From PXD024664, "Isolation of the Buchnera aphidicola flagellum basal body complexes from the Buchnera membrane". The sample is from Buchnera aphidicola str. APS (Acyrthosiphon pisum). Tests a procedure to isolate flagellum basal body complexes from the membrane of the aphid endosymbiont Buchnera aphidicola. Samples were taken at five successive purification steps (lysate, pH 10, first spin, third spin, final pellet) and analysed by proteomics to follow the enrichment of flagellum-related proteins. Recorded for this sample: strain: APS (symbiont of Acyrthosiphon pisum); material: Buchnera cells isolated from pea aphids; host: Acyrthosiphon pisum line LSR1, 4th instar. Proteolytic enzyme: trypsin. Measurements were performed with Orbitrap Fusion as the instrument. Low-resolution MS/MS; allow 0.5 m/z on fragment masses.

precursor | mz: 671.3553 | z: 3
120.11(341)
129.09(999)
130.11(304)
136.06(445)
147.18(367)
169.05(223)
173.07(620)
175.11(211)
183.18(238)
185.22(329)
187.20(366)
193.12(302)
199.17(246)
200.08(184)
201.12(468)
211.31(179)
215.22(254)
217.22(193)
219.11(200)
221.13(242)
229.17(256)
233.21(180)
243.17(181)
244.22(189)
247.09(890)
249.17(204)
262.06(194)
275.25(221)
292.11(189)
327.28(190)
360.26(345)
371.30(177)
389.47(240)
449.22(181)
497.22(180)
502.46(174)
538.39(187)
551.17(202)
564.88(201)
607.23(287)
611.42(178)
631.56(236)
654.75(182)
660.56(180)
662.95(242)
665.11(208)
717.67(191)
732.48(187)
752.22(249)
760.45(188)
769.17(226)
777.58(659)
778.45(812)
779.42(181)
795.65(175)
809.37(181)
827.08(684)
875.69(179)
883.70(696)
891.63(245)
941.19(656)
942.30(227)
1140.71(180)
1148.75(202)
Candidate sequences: {"MDLVNYKQEIFENIKK": "99%"}
Modifications: none
Formula: C91H146N22O27S
Monoisotopic mass: 2011.0448 Da
Share of listed intensity explained: 47%
Bonds covered: 11 of 15
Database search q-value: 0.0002
Order taken from the database: N5-K7, Q8-E9, N13-I14
Peak assignments:
- y1, 147.18
- y2, 275.25
- y4, 502.46
- y5, 631.56
- y6, 778.45
- y7, 891.63
- y9, 1148.75
- y12^2, 777.58
- y13^2, 827.08
- y14^2, 883.70
- y15^2, 941.19
- b2, 247.09
- b3, 360.26
- y1-H2O, 129.09
- y3-NH3, 371.30
- y6-H2O, 760.45
- b2-H2O, 229.17
- a2, 219.11
- F immonium, 120.11
- Y immonium, 136.06
- y6 13C, 779.42